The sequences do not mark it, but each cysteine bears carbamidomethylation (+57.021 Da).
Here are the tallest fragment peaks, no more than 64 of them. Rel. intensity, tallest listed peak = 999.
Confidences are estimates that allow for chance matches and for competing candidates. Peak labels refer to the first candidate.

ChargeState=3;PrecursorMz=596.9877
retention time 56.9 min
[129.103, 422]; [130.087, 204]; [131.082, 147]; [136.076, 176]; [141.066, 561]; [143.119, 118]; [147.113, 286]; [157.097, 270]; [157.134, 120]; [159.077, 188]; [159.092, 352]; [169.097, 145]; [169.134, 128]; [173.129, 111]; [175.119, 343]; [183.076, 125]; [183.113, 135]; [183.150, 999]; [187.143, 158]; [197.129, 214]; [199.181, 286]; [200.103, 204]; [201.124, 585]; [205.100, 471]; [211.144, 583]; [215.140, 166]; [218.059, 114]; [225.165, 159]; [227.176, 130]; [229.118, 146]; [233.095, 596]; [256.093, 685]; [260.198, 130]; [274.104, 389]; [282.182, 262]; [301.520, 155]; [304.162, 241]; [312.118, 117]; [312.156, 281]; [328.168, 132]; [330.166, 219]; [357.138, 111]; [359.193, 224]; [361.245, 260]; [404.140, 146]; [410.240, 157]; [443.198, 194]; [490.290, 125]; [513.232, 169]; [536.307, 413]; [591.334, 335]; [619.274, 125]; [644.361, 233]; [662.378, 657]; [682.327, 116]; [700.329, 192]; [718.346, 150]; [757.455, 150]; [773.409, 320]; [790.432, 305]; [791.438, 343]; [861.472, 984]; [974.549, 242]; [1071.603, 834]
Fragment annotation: 147.113 = y1; 260.198 = y2; 361.245 = y3; 490.290 = y4; 591.334 = y5; 662.378 = y6; 790.432 = y7; 861.472 = y8; 974.549 = y9; 1071.603 = y10; 536.307 = y10^2+; 159.077 = b2; 274.104 = b3; 619.274 = b6; 718.346 = b7; 129.103 = y1-18; 130.087 = y1-17; 644.361 = y6-18; 773.409 = y7-17; 141.066 = b2-18; 256.093 = b3-18; 700.329 = b7-18; 131.082 = a2; 169.134 = int(VP-28); 183.150 = int(PL-28); 187.143 = int(IT-28); 197.129 = int(VP); 200.103 = int(AQ); 201.124 = int(DI-28); 205.100 = int(TM-28); 211.144 = int(PL); 215.140 = int(IT); 229.118 = int(DI); 233.095 = int(TM); 282.182 = int(PLA); 312.156 = int(TDI-18); 328.168 = int(MVP); 330.166 = int(TDI); 410.240 = int(PLAQ)
Best hit: GTDITMVPLAQATETLK, very strong, 99%
Bond coverage: 13 of 16; Precursor neutral mass: 1787.941 Da; Stretches of unproven order: G1-T2, I4-M6

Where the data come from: This one is from Streptomyces peucetius subsp. caesius. The protein sample was treated with trypsin for digestion. Data were collected with HCD fragmentation on Q Exactive HF.